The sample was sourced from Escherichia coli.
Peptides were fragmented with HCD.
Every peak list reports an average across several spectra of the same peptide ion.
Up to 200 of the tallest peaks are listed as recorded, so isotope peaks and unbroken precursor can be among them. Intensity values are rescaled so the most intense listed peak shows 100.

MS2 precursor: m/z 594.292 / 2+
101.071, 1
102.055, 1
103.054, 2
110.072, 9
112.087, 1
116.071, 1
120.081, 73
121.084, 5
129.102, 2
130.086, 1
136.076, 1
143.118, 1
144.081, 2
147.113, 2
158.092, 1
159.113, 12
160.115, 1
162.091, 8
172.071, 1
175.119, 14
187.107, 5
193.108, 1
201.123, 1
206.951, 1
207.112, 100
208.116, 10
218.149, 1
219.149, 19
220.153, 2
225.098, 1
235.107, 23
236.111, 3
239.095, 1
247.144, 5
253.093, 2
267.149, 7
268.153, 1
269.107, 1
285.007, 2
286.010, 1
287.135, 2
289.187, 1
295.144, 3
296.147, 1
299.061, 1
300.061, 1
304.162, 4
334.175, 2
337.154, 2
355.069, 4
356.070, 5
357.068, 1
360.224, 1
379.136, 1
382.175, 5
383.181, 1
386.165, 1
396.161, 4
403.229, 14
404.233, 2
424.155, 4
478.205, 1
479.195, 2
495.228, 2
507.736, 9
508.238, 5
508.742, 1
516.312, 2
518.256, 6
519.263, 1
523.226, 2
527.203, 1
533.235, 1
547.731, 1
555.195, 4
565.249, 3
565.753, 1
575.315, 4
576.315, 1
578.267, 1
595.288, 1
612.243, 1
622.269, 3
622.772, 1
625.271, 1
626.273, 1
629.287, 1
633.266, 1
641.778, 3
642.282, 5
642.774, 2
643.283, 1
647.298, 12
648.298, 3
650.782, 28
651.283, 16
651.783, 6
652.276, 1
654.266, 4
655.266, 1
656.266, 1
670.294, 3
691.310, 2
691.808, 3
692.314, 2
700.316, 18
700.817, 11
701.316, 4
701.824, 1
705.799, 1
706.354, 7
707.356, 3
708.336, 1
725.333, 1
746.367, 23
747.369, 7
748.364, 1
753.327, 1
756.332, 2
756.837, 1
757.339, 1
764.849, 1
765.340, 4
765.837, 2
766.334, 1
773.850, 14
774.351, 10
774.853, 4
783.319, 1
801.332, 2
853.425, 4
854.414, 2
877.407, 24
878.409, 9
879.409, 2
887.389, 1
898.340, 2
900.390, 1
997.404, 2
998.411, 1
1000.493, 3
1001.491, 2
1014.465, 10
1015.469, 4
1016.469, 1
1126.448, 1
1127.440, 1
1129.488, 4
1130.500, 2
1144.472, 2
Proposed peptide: SVF(deam)FMSQAAAK
Probability correct: 99%
Alternative assignments: nothing close
Share of listed intensity explained: 17%; Backbone bonds with an ion: 8 of 10; Organism: Escherichia coli
Annotated peaks:
147.113 y(1)+
218.149 y(2)+
289.187 y(3)+
360.224 y(4)+
575.315 y(6)+
706.354 y(7)+
853.425 y(8)+
187.107 b(2)+
129.102 y(1)-H2O+
130.086 y(1)-NH3+
201.123 y(2)-NH3+
159.113 a(2)+
287.135 internal SQA
101.071 immonium Q
120.081 immonium F
121.084 immonium F M+1
160.115 a(2)+ M+1
576.315 y(6)+ M+1
707.356 y(7)+ M+1